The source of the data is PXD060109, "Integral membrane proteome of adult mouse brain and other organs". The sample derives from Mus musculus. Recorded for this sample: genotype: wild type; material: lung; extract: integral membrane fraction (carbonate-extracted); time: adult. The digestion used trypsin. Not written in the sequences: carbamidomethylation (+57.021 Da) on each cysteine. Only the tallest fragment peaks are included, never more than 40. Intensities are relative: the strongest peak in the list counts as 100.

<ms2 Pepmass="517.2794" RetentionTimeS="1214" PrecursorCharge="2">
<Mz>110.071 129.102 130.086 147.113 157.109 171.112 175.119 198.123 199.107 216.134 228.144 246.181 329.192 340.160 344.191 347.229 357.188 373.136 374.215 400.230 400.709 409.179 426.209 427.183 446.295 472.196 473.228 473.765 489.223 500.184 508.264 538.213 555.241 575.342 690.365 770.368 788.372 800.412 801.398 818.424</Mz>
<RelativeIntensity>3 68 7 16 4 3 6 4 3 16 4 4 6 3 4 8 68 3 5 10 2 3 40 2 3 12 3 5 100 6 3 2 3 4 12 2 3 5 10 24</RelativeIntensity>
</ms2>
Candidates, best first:
1) SKQDEVTVK - 99%
Chemical formula: C43H76N12O17
Monoisotopic mass: 1032.5451 Da
Precursor mass error: -0.9 ppm
Cleavages seen: 8 of 8
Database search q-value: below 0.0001
From protein: Monocarboxylate transporter 2 (Slc16a7, O70451)
Organism: Mus musculus
Neutral mass: 1032.544 Da
Order not fixed by the main ion series: none
Fragment assignments: y1-H2O (129.102) | y7 (818.424) | y1 (147.113) | b2 (216.134) | y6 (690.365) | y7-NH3 (801.398) | y3 (347.229) | y1-NH3 (130.086) | y8^2 (473.765) | y7-H2O (800.412) | y5 (575.342) | y2 (246.181) | b2-H2O (198.123) | b3 (344.191) | b2-NH3 (199.107) | b7 (788.372) | internal-QDE (373.136) | y4 (446.295) | b7-H2O (770.368) | y7-H2O^2 (400.709)